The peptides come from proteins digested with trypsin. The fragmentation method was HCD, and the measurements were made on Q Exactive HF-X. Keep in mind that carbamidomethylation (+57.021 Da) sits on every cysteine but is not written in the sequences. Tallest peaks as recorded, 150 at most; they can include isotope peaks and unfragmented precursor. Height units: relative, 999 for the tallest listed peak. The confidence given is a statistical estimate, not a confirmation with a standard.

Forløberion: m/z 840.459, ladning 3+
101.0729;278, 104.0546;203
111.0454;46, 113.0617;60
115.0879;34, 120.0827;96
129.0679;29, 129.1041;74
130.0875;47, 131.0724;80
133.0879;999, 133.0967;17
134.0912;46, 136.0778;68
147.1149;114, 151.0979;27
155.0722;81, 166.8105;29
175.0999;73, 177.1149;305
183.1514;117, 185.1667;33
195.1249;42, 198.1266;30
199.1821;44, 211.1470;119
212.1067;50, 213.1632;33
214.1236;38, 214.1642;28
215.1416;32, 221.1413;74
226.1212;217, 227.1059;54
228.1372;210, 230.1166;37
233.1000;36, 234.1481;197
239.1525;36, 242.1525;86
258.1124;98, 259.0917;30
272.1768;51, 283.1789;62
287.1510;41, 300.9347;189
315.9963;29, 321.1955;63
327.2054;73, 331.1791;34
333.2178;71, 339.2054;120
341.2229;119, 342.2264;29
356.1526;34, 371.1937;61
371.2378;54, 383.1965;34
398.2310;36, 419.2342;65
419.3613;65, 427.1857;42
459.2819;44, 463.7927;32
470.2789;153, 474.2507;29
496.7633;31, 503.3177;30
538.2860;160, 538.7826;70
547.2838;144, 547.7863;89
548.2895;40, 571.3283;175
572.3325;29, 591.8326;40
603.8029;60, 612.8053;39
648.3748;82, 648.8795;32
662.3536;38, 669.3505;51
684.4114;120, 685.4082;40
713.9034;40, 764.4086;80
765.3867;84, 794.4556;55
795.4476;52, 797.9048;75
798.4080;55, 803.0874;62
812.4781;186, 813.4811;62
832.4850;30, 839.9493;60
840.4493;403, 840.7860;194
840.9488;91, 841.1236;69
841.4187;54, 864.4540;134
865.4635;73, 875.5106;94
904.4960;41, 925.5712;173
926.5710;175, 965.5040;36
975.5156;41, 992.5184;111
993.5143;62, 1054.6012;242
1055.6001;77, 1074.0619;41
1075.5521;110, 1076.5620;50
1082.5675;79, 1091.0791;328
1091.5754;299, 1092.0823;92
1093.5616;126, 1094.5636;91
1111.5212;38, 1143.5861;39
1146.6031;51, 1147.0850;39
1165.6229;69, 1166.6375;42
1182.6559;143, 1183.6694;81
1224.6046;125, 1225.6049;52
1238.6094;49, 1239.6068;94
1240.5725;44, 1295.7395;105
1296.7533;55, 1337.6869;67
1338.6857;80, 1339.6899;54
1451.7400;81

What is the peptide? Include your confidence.
1. LPQPEEAVQTMLQELQITHVSK [0.90]
2. PLQPEEAVQTMLQELQITHVSK [0.05]
Two adjacent residues could be the other way round.

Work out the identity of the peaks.
y1 = 147.1149, y2 = 234.1481, y3 = 333.2178, y4 = 470.2789, y5 = 571.3283, y6 = 684.4114, y7 = 812.4781, y8 = 925.5712, y9 = 1054.6012, y10 = 1182.6559, y10++ = 591.8326, y11 = 1295.7395, y11++ = 648.3748, y12++ = 713.9034, y13++ = 764.4086, y19++ = 1091.0791, b2 = 211.1470, b3 = 339.2054, b7 = 765.3867, b8 = 864.4540, b9 = 992.5184, b10 = 1093.5616, b11 = 1224.6046, b12 = 1337.6869, b20++ = 1143.5861, y1-H2O = 129.1041, y1-NH3 = 130.0875, y7-H2O = 794.4556, y7-NH3 = 795.4476, y7-NH3++ = 398.2310, y10-NH3 = 1165.6229, y16-H2O++ = 904.4960, y19-NH3++ = 1082.5675, y20-NH3++ = 1146.6031, b3-H2O = 321.1955, b4-NH3 = 419.2342, b5-H2O = 547.2838, b10-H2O = 1075.5521, a2 = 183.1514, p+++ = 840.4493, int PQ-CO = 198.1266, int QT-H2O = 212.1067, int IT = 215.1416, int PQ = 226.1212, int PE = 227.1059, int VQ = 228.1372, int QT = 230.1166, int TM = 233.1000, int LQ = 242.1525, int QE = 258.1124, int LQE = 371.1937, int PEEA = 427.1857, Q immonium = 101.0729, M immonium = 104.0546, b5-H2O isotope = 548.2895, y5 isotope = 572.3325, y11++ isotope = 648.8795, y7 isotope = 813.4811, p+++ isotope = 840.7860, p+++ 2nd isotope = 841.1236, b8 isotope = 865.4635, y8 isotope = 926.5710, b9 isotope = 993.5143, y9 isotope = 1055.6001, b10-H2O isotope = 1076.5620, y19++ isotope = 1091.5754, y19++ 2nd isotope = 1092.0823, b10 isotope = 1094.5636, y10 isotope = 1183.6694, b11 isotope = 1225.6049, y11 isotope = 1296.7533, b12 isotope = 1338.6857, b12 2nd isotope = 1339.6899

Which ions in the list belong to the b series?
b2, b3, b7, b8, b9, b10, b11, b12 and b20.

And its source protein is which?
Cobalt ABC transporter ATP-binding protein (CNY62_07715, A0A1D2LWQ2, Brochothrix thermosphacta), residues 399 to 420.

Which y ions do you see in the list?
y1, y2, y3, y4, y5, y6, y7, y8, y9, y10, y11, y12, y13 and y19.

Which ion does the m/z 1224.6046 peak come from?
Identity of m/z 1224.6046: b11 - the first 11 residues (LPQPEEAVQTM), charge 1+.